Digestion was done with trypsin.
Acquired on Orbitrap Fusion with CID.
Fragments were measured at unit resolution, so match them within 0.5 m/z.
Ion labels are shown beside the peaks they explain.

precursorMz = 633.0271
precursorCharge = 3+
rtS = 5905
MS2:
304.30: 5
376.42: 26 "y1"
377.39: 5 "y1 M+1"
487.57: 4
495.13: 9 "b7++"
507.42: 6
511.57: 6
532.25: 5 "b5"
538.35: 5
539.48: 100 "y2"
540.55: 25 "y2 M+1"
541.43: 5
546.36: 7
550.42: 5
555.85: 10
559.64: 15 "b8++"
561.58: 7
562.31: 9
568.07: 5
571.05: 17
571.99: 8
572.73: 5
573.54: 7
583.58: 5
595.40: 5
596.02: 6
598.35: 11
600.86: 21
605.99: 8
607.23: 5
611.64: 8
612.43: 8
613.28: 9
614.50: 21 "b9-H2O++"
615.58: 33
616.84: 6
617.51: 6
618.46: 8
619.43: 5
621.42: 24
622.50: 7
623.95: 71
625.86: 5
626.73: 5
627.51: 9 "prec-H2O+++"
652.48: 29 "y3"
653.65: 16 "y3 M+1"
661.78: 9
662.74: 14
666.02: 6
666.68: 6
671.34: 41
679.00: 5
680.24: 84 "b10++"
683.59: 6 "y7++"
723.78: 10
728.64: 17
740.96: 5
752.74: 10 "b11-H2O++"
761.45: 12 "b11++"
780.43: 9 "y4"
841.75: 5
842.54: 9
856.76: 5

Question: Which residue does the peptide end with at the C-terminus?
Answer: Lysine, symbol K.

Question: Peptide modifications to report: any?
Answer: Yes - a TMT 6/10/11-plex tag on K7 and a TMT 6/10/11-plex tag on K12.

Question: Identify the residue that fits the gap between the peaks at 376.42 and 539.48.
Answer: Gap: 163.06 | Match: tyrosine (Y) | Residue mass: 163.06

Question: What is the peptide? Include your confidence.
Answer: {"LTSDDVK[TMT6plex]EQIYK[TMT6plex]": 0.99}

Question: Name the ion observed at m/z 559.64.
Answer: The peak at m/z 559.64 is b8++: the first 8 residues (LTSDDVKE), charge 2+.

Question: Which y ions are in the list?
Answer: y1, y2, y3, y4 and y7.